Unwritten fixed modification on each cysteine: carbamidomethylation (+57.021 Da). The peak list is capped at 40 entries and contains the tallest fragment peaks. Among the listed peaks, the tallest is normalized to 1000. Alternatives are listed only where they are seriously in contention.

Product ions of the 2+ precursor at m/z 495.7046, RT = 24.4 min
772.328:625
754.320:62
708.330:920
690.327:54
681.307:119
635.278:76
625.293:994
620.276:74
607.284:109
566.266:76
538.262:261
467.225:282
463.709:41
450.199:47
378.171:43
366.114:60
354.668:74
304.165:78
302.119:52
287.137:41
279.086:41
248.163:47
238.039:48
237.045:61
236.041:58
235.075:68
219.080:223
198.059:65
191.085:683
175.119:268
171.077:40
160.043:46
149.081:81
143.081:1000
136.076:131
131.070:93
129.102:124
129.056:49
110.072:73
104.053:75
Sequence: SMM(ox)SAYER [0.99]
Modifications: oxidation on M3; Calculated monoisotopic mass: 989.3947 Da; Mass error: -0.0 ppm; Bonds covered: 6 of 7; Taxon: Homo sapiens; Precursor neutral mass: 989.395 Da; Residues whose order the peaks leave open: S1-M2
Assigned peaks:
772.328:625 y6
754.320:62 y6-H2O
708.330:920 y6-CH4SO
690.327:54 unassigned
681.307:119 unassigned
635.278:76 unassigned
625.293:994 y5
620.276:74 unassigned
607.284:109 y5-H2O
566.266:76 unassigned
538.262:261 y4
467.225:282 y3
463.709:41 unassigned
450.199:47 y3-NH3
378.171:43 unassigned
366.114:60 b3
354.668:74 unassigned
304.165:78 y2
302.119:52 b3-CH4SO
287.137:41 y2-NH3
279.086:41 int(MM(ox))
248.163:47 unassigned
238.039:48 unassigned
237.045:61 unassigned
236.041:58 unassigned
235.075:68 int(M(ox)S)
219.080:223 b2
198.059:65 unassigned
191.085:683 a2
175.119:268 y1
171.077:40 unassigned
160.043:46 unassigned
149.081:81 unassigned
143.081:1000 unassigned
136.076:131 Imm-Y
131.070:93 unassigned
129.102:124 unassigned
129.056:49 unassigned
110.072:73 unassigned
104.053:75 Imm-M

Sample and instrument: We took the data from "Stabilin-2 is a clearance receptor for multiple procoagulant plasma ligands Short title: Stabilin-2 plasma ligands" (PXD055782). The specimen is from Homo sapiens. The sample: material: cultured cells incubated with human plasma; treatment: human plasma and biotin (TurboID proximity labeling); extract: streptavidin pull-down of biotinylated proteins. Digest: trypsin. Mass spectrometer: Q Exactive. Fragmentation method: HCD.